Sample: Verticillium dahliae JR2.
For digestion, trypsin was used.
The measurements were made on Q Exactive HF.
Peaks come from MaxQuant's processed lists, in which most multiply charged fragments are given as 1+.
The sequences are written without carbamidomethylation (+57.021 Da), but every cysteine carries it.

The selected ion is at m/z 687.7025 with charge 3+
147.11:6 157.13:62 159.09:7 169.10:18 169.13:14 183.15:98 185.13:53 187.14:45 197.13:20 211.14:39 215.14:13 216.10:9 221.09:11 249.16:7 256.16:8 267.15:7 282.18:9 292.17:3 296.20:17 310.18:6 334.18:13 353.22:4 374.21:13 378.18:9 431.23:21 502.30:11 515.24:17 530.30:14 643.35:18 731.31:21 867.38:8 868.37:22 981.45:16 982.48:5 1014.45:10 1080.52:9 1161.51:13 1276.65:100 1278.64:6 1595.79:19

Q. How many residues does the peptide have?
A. It has 19 residues.

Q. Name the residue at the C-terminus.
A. K (lysine).

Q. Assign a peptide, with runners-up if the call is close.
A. {"AIAPIYGVPVVLHTDHCAK": "confident"}

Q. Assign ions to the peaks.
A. 147.11 -> y1+; 157.13 -> a2+; 169.10 -> int AP; 169.13 -> int VP-CO; 183.15 -> int PI-CO; 185.13 -> b2+; 197.13 -> int VP; 211.14 -> int PI; 221.09 -> int YG; 256.16 -> b3+; 282.18 -> int IAP; 296.20 -> int VPV; 334.18 -> int IYG; 353.22 -> b4+; 374.21 -> int PIY; 378.18 -> y3+; 431.23 -> int PIYG; 515.24 -> y4+; 530.30 -> int PIYGV; 731.31 -> y6+; 868.37 -> y7+; 981.45 -> y8+; 1080.52 -> y9+; 1276.65 -> y11+; 1595.79 -> y14+

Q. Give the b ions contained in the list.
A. b2, b3 and b4.

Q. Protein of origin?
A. Fructose-bisphosphate aldolase (BJF96_g46, A0A2J8D910), residues 98 to 116.

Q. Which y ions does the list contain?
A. y1, y3, y4, y6, y7, y8, y9, y11 and y14.

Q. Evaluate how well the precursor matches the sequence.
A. m/z (calc) = 687.7032; error = -1.0 ppm.